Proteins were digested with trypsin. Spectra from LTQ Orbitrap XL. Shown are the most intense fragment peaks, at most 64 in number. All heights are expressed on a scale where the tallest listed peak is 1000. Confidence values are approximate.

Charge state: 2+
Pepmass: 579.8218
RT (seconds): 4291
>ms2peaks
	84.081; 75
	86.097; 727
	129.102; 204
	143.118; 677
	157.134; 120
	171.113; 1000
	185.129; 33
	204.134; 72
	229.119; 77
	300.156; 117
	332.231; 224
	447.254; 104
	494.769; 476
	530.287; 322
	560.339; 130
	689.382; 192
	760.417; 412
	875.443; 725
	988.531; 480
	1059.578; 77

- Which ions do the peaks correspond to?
  - y2 +GK, 204.134
- y3 +K, 332.231
- y4 +D, 447.254
- y5 +I, 560.339
- y6 +E, 689.382
- y7 +A, 760.417
- y8 +D, 875.443
- y9 +L, 988.531
- y9 2+, 494.769
- y10 2+ +A, 530.287
- b2 +VA, 171.113
- y1-H2O, 129.102
- a2, 143.118
- int AL-CO, 157.134
- int AL, 185.129
- int LD, 229.119
- int ALD, 300.156
- immonium K-NH3, 84.081
- immonium L/I, 86.097

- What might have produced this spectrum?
  VALDAEIDKGK
P(correct): 99%

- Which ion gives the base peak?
  m/z: 171.113 | Ion: b2 | Description: the first 2 residues (VA), charge 1+

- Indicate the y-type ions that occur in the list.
  y2, y3, y4, y5, y6, y7, y8, y9 and y10.

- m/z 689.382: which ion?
  That's y6 at m/z 689.382, in other words the last 6 residues (EIDKGK), charge 1+.

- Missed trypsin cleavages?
  1 in total, after K9.